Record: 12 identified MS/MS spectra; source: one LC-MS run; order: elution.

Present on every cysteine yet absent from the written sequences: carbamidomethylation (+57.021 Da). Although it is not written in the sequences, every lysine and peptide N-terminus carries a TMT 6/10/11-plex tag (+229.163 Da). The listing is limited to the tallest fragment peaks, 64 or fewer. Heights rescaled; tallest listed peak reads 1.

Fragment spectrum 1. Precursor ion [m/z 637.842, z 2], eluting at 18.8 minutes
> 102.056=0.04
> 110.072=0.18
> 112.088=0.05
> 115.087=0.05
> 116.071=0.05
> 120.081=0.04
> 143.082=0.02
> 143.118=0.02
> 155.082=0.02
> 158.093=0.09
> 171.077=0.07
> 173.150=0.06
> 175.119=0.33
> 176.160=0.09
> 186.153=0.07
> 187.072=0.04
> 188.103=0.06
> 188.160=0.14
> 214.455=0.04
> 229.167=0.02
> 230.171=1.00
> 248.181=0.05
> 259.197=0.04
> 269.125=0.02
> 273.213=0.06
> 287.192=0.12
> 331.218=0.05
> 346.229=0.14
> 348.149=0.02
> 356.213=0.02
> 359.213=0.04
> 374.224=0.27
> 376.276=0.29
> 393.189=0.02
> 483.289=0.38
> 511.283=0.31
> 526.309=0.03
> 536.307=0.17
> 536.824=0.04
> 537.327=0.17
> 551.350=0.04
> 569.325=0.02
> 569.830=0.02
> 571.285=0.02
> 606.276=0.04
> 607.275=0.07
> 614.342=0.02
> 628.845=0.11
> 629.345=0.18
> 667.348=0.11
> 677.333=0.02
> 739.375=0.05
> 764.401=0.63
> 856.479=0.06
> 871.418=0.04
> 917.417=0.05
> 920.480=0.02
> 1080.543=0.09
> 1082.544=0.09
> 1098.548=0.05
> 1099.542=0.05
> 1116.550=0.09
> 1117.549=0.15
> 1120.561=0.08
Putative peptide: GSHPMCK
Confidence: confident
Modifications: only the fixed ones; Bonds covered: 6 of 6; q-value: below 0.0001; From protein: E3 ubiquitin-protein ligase TRIM63 (Trim63, Q38HM4); Taxon: Mus musculus
Peak identities: {"H immonium": 110.072, "intact tag": 230.171, "a1": 259.197, "b1": 287.192, "a2": 346.229, "b2-H2O": 356.213, "b2": 374.224, "y1": 376.276, "a3": 483.289, "b3": 511.283, "y2": 536.307, "y3": 667.348, "b5": 739.375, "y4": 764.401}

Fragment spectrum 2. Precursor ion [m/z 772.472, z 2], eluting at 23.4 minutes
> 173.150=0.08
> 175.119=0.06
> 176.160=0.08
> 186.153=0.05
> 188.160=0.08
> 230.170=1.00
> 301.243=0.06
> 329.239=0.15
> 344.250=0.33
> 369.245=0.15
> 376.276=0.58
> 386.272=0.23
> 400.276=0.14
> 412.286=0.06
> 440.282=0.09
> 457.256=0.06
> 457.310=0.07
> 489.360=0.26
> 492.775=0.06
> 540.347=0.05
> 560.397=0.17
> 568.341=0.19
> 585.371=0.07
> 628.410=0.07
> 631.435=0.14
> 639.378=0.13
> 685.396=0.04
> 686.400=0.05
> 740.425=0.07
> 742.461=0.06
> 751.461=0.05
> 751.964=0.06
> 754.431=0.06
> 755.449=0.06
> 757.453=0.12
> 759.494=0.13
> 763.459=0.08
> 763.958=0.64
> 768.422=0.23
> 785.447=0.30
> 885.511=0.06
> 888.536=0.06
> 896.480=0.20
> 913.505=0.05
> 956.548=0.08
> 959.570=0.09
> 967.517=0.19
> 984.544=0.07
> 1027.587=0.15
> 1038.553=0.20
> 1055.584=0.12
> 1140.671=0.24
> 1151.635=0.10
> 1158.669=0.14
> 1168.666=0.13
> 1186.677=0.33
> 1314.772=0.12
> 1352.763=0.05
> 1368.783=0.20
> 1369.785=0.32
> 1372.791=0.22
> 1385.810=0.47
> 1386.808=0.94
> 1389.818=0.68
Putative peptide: RAQAEQAALK
Confidence: confident
Modifications: only the fixed ones; Bonds covered: 9 of 9; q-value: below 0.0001; From protein: Plectin (Plec, Q9QXS1); Taxon: Mus musculus
Peak identities: {"intact tag": 230.170, "y1": 376.276, "b1": 386.272, "b2-NH3": 440.282, "b6++": 457.256, "b2": 457.310, "y2": 489.360, "b7++": 492.775, "y3": 560.397, "b3-NH3": 568.341, "b3": 585.371, "y4": 631.435, "b4-NH3": 639.378, "y5-NH3": 742.461, "a5": 757.453, "y5": 759.494, "parent-H2O++": 763.459, "parent-NH3++": 763.958, "b5-NH3": 768.422, "b5": 785.447, "a6": 885.511, "y6": 888.536, "b6-NH3": 896.480, "b6": 913.505, "a7": 956.548, "y7": 959.570, "b7-NH3": 967.517, "b7": 984.544, "a8": 1027.587, "b8-NH3": 1038.553, "b8": 1055.584, "a9": 1140.671, "b9-NH3": 1151.635, "y9": 1158.669, "b9": 1168.666}

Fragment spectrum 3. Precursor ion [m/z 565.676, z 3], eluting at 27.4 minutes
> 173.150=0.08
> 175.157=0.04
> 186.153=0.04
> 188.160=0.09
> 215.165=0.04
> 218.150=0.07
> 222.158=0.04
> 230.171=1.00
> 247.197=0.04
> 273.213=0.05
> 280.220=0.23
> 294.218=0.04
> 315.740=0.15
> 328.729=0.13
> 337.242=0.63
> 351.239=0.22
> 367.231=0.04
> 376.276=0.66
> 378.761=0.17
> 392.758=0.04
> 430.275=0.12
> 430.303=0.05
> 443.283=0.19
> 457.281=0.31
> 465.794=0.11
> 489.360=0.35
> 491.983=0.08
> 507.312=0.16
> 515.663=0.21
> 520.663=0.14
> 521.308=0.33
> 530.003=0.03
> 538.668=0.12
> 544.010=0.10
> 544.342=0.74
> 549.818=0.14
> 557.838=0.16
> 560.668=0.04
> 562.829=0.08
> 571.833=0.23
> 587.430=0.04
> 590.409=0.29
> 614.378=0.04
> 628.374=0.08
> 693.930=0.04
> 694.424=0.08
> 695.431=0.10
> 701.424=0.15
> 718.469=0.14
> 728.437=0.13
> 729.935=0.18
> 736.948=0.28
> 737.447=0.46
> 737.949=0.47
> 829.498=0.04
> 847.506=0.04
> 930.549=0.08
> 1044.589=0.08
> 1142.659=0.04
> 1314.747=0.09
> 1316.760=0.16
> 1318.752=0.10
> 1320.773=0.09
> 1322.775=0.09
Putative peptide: KNM(ox)EQTIK
Confidence: confident
Modifications: oxidation on M3; Bonds covered: 7 of 7; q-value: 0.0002
Peak identities: {"intact tag": 230.171, "b1++": 294.218, "b2++": 351.239, "y1": 376.276, "y2": 489.360, "parent-CH4SO+++": 544.342, "b1": 587.430, "y3": 590.409, "y4": 718.469, "y5-H2O": 829.498, "y5": 847.506, "y6-CH4SO": 930.549, "y7-CH4SO": 1044.589, "b6-CH4SO": 1142.659}

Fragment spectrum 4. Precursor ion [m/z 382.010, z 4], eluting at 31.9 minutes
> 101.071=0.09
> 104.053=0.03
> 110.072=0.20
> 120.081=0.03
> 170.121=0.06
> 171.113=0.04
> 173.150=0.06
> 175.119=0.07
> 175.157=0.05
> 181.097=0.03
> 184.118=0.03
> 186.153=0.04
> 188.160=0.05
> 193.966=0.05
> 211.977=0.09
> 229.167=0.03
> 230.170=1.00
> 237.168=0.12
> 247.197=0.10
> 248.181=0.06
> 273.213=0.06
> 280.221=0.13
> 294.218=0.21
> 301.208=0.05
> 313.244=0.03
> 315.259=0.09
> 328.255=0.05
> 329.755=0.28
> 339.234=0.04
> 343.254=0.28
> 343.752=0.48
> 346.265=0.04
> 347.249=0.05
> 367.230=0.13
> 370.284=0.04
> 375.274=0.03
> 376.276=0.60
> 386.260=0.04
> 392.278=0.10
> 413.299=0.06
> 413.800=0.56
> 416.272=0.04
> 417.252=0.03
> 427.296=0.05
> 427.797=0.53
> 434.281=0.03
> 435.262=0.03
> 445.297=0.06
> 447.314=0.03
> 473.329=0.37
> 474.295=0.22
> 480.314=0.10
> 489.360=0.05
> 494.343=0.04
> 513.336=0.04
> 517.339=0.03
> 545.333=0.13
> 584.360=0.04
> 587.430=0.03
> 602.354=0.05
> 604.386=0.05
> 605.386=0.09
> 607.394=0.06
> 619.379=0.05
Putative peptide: KVPAPTPK
Confidence: fairly confident
Modifications: only the fixed ones; Bonds covered: 6 of 7; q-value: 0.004; From protein: Titin (Ttn, A2ASS6); Taxon: Mus musculus
Peak identities: {"intact tag": 230.170, "y2++": 237.168, "b1++": 294.218, "b2++": 343.752, "y1": 376.276, "b3++": 392.278, "b4++": 427.797, "y2": 473.329, "b1": 587.430}

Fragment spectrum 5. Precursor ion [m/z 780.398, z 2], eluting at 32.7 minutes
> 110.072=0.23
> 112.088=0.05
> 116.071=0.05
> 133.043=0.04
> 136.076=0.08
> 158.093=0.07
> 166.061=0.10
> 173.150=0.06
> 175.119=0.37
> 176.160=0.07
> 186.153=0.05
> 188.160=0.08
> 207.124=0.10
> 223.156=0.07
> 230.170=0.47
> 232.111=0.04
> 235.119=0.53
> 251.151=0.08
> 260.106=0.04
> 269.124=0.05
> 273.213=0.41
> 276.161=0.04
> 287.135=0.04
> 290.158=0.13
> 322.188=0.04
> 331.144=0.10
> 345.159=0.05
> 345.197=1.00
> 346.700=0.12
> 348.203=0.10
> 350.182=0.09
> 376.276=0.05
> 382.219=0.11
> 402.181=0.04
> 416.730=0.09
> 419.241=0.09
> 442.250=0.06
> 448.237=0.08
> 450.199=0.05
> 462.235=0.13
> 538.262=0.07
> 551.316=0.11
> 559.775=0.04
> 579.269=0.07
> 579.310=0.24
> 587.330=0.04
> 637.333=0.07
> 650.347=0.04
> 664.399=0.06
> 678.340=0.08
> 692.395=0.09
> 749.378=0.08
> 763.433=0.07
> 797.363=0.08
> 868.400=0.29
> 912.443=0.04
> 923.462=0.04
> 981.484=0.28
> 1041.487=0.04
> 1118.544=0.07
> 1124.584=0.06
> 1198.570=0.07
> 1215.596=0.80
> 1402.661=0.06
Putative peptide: DPHLACVAYER
Confidence: confident
Modifications: only the fixed ones; Bonds covered: 8 of 10; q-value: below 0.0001
Peak identities: {"H immonium": 110.072, "R-NH3 immonium": 112.088, "C(cam) immonium": 133.043, "Y immonium": 136.076, "y1-NH3": 158.093, "y1": 175.119, "internal PH-CO": 207.124, "internal HL-CO": 223.156, "intact tag": 230.170, "internal CV-CO": 232.111, "internal PH": 235.119, "internal HL": 251.151, "internal CV": 260.106, "y2-NH3": 287.135, "internal HLA": 322.188, "internal ACV": 331.144, "internal LAC": 345.159, "b1": 345.197, "internal PHL": 348.203, "b5++": 382.219, "internal ACVA": 402.181, "internal PHLA": 419.241, "b2": 442.250, "y3-NH3": 450.199, "b6++": 462.235, "y4": 538.262, "a3": 551.316, "y9++": 559.775, "internal PHLAC": 579.269, "b3": 579.310, "y5": 637.333, "a4": 664.399, "internal PHLACV": 678.340, "b4": 692.395, "b5": 763.433, "y6": 797.363, "y7": 868.400, "b6": 923.462, "y8": 981.484, "y9": 1118.544, "y10-NH3": 1198.570, "y10": 1215.596}

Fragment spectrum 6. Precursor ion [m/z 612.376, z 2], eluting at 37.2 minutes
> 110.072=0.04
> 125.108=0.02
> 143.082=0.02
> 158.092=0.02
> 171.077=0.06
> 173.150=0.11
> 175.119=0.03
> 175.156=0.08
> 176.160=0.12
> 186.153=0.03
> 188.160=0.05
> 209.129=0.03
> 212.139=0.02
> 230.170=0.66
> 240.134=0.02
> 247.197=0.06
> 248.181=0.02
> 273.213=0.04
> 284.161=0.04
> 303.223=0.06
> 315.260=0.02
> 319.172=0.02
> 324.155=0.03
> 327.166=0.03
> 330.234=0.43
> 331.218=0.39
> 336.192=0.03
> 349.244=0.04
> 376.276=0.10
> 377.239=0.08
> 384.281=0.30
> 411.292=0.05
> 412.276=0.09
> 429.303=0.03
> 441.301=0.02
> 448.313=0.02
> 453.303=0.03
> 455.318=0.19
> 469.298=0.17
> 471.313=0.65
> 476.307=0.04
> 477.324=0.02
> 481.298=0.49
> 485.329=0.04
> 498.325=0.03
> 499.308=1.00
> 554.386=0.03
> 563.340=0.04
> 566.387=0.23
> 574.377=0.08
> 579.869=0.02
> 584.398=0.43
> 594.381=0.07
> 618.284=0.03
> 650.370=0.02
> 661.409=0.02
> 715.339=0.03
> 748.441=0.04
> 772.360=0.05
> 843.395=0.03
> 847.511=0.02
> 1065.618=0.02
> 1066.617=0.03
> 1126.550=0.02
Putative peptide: FVSSPTK
Confidence: fairly confident
Modifications: only the fixed ones; Bonds covered: 6 of 6; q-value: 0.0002; From protein: Cation-independent mannose-6-phosphate receptor (Igf2r, Q07113); Taxon: Mus musculus
Peak identities: {"intact tag": 230.170, "a1": 349.244, "y1": 376.276, "b1": 377.239, "a2": 448.313, "b2": 476.307, "y2": 477.324, "b3": 563.340, "y3": 574.377, "b4": 650.370, "y4": 661.409, "y5": 748.441, "y6": 847.511}

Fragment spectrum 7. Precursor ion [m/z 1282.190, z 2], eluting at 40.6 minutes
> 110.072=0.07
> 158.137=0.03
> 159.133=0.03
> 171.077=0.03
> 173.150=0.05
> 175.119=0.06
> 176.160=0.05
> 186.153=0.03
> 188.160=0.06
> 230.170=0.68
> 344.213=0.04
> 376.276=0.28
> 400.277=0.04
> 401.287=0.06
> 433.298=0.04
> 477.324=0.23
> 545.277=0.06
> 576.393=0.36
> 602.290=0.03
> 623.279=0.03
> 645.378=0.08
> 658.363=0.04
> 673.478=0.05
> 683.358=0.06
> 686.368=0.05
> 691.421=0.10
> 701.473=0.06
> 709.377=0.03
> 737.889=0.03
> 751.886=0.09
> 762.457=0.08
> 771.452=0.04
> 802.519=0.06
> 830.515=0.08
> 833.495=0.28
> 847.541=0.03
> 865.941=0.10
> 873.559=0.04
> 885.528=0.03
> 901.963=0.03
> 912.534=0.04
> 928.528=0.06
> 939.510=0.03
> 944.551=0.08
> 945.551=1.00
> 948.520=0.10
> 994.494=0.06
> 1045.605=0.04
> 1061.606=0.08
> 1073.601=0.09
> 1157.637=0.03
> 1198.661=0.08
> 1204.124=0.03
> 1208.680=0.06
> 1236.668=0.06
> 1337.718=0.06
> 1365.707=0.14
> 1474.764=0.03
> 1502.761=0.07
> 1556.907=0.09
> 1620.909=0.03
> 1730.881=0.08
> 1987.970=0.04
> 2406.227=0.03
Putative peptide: NKEDQYEHLDAADVTK
Confidence: confident
Modifications: only the fixed ones; Bonds covered: 14 of 15; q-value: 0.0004; From protein: Heat shock 70 kDa protein 4 (Hspa4, Q61316); Taxon: Mus musculus
Peak identities: {"H immonium": 110.072, "intact tag": 230.170, "b1": 344.213, "y1": 376.276, "y2": 477.324, "y3": 576.393, "a2": 673.478, "y4": 691.421, "b2": 701.473, "b8++": 751.886, "y5": 762.457, "a3": 802.519, "b3": 830.515, "y6": 833.495, "b10++": 865.941, "y7": 948.520, "b13++": 994.494, "a5": 1045.605, "y8": 1061.606, "b5": 1073.601, "y9": 1198.661, "b6": 1236.668, "a7": 1337.718, "b7": 1365.707, "a8": 1474.764, "b8": 1502.761, "b10": 1730.881, "b13": 1987.970}

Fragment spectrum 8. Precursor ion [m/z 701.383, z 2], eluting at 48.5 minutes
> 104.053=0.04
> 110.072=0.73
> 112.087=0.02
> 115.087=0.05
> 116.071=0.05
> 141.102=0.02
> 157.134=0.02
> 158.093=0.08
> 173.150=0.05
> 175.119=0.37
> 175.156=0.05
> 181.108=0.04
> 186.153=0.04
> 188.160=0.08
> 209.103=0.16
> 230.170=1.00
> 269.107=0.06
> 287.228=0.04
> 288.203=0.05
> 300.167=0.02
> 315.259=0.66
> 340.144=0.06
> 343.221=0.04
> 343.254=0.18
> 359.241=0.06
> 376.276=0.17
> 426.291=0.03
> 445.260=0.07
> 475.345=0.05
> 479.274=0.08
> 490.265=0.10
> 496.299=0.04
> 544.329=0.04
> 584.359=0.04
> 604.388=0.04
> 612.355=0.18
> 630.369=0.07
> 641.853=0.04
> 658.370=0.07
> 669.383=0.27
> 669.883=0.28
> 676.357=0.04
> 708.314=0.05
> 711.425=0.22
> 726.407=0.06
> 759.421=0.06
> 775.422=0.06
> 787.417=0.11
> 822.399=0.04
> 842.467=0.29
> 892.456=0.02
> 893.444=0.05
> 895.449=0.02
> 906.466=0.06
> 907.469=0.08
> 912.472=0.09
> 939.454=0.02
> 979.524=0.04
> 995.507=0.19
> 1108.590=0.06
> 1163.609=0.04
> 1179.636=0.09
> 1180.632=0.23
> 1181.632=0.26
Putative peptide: IM(ox)GEVMHALR
Confidence: confident
Modifications: oxidation on M2; Bonds covered: 8 of 9; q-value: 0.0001; From protein: LIM domain-binding protein 3 (Ldb3, Q9JKS4); Taxon: Mus musculus
Peak identities: {"M immonium": 104.053, "H immonium": 110.072, "R-NH3 immonium": 112.087, "y1-NH3": 158.093, "y1": 175.119, "intact tag": 230.170, "y2": 288.203, "a1": 315.259, "internal MHA": 340.144, "b1": 343.254, "y3": 359.241, "b2-CH4SO": 426.291, "y4-NH3": 479.274, "y4": 496.299, "b4-CH4SO": 612.355, "parent-CH4SO++": 669.383, "parent-CH4SO++ isotope": 669.883, "b4": 676.357, "b5-CH4SO": 711.425, "y6": 726.407, "b5": 775.422, "b6-CH4SO": 842.467, "y8-NH3": 895.449, "b6": 906.466, "y8": 912.472, "b7-CH4SO": 979.524, "y9-CH4SO": 995.507}

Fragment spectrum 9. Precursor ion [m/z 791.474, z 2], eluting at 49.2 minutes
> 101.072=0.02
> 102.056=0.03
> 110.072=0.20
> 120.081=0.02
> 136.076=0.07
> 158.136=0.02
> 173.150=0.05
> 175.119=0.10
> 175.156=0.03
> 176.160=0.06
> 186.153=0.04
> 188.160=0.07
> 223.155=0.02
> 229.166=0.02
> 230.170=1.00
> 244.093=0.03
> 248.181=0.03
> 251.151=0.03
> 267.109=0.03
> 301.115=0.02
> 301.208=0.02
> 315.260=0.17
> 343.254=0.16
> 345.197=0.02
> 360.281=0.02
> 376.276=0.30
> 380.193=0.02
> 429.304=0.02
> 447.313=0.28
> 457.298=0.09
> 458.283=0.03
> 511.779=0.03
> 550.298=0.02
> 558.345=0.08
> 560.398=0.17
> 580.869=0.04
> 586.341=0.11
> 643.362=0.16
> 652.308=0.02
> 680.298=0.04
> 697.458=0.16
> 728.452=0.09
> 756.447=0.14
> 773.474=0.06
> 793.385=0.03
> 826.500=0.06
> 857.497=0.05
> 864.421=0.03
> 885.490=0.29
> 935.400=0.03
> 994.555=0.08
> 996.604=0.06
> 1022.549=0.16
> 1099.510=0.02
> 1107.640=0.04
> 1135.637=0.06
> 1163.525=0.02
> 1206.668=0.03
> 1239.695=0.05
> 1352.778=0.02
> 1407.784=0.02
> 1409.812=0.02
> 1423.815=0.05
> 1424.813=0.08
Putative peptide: INEGLEHLAK
Confidence: confident
Modifications: only the fixed ones; Bonds covered: 9 of 9; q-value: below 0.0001; From protein: Gamma-soluble NSF attachment protein (Napg, Q9CWZ7); Taxon: Mus musculus
Peak identities: {"E immonium": 102.056, "H immonium": 110.072, "internal HL-CO": 223.155, "intact tag": 230.170, "internal NE": 244.093, "internal HL": 251.151, "internal EH": 267.109, "internal NEG": 301.115, "a1": 315.260, "b1": 343.254, "y1": 376.276, "internal LEH": 380.193, "a2": 429.304, "y2": 447.313, "b2": 457.298, "b7++": 511.779, "a3": 558.345, "y3": 560.398, "b3": 586.341, "b4": 643.362, "y4": 697.458, "a5": 728.452, "b5": 756.447, "y5": 826.500, "a6": 857.497, "b6": 885.490, "a7": 994.555, "y7": 996.604, "b7": 1022.549, "y8-H2O": 1107.640, "b8": 1135.637, "b9": 1206.668, "y9": 1239.695}

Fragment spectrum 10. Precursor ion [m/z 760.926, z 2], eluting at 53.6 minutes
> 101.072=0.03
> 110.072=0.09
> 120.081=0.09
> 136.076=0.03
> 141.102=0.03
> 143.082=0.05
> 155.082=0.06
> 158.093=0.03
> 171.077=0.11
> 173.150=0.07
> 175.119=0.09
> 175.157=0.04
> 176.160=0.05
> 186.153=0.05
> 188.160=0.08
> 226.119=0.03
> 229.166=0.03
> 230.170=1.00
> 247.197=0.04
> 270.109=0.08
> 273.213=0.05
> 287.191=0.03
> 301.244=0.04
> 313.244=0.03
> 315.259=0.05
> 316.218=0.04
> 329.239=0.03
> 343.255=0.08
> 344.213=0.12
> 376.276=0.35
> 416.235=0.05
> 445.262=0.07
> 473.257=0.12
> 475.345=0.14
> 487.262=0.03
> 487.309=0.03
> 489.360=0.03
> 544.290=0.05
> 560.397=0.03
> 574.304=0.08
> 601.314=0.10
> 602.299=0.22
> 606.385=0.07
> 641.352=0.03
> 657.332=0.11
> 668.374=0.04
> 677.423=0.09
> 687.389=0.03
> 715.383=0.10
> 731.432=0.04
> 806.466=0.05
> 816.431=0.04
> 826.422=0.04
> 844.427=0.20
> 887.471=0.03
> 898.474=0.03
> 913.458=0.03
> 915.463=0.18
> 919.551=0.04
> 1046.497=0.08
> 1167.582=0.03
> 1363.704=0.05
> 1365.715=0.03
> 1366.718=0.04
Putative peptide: NEELEAMVK
Confidence: confident
Modifications: only the fixed ones; Bonds covered: 8 of 8; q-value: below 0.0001; From protein: Myosin regulatory light chain 10 (Myl10, Q62082); Taxon: Mus musculus
Peak identities: {"intact tag": 230.170, "a1": 316.218, "b1": 344.213, "y1": 376.276, "a2": 445.262, "b2": 473.257, "y2": 475.345, "a3": 574.304, "b3": 602.299, "y3": 606.385, "y4": 677.423, "a4": 687.389, "b4": 715.383, "y5": 806.466, "a5": 816.431, "b5-H2O": 826.422, "b5": 844.427, "a6": 887.471, "b6": 915.463, "y6": 919.551, "b7": 1046.497}

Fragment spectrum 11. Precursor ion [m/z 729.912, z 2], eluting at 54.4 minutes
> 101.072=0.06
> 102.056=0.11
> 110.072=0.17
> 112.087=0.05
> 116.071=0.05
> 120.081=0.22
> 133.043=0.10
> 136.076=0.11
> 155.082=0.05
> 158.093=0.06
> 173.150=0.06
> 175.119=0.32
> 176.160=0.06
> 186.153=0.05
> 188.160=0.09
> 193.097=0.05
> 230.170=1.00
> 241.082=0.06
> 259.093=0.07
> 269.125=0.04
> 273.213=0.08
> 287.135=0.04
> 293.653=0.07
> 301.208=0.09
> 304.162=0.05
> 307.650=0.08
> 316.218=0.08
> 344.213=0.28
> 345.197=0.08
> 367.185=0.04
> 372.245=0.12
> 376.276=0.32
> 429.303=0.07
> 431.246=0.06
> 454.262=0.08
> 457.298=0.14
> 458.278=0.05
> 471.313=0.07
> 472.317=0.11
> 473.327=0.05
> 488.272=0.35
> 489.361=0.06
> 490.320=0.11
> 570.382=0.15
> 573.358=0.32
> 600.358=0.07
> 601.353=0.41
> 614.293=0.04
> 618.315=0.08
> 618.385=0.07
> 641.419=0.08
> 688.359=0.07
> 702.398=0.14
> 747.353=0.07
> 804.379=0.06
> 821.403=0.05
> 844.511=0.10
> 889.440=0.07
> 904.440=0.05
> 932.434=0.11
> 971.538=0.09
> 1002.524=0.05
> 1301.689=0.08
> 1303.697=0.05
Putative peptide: NLLASGADAIER
Confidence: confident
Modifications: only the fixed ones; Bonds covered: 7 of 11; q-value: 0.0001; From protein: ATP-binding cassette sub-family D member 2 (Abcd2, Q61285); Taxon: Mus musculus
Peak identities: {"E immonium": 102.056, "R-NH3 immonium": 112.087, "y1-NH3": 158.093, "y1": 175.119, "intact tag": 230.170, "y2-NH3": 287.135, "y2": 304.162, "a1": 316.218, "b1": 344.213, "a2": 429.303, "b2": 457.298, "b3": 570.382, "b4": 641.419, "y9": 889.440, "b8": 971.538, "y10": 1002.524}
Another precursor seems to contribute: DICEGQVNSLPGSINK, 3+, precursor 730.40. Ions: y1 376.276, y2 490.320, b3 618.315, b4 747.353, b5 804.379, y6 844.511, b6 932.434

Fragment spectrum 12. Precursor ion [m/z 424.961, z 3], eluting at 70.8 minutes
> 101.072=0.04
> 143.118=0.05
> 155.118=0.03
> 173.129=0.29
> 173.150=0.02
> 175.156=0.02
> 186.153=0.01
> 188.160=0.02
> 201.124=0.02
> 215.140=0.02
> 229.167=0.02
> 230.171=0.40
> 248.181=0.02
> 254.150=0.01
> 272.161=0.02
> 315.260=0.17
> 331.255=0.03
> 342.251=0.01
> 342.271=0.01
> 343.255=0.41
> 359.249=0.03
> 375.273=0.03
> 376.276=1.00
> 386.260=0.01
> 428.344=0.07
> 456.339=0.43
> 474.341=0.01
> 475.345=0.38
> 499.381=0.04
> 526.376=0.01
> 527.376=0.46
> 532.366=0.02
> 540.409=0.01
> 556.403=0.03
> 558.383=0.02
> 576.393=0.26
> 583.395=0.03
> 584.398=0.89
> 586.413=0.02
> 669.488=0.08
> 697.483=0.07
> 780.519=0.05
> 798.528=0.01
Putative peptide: LLAGITVK
Confidence: confident
Modifications: only the fixed ones; Bonds covered: 7 of 7; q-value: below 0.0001; From protein: Titin (Ttn, A2ASS6); Taxon: Mus musculus
Peak identities: {"internal TV-CO": 173.129, "internal TV": 201.124, "internal IT": 215.140, "intact tag": 230.171, "internal GIT-H2O": 254.150, "internal GIT": 272.161, "a1": 315.260, "b1": 343.255, "y1-NH3": 359.249, "y1": 376.276, "a2": 428.344, "b2": 456.339, "y2": 475.345, "a3": 499.381, "b3": 527.376, "a4": 556.403, "y3-H2O": 558.383, "y3": 576.393, "b4": 584.398, "a5": 669.488, "b5": 697.483, "b6-H2O": 780.519, "b6": 798.528}

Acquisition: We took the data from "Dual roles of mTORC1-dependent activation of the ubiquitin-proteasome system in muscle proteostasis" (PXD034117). Species sampled: Mus musculus. The sample: material: skeletal muscle. The proteins had been digested by trypsin. Note that the instrument was Q Exactive HF.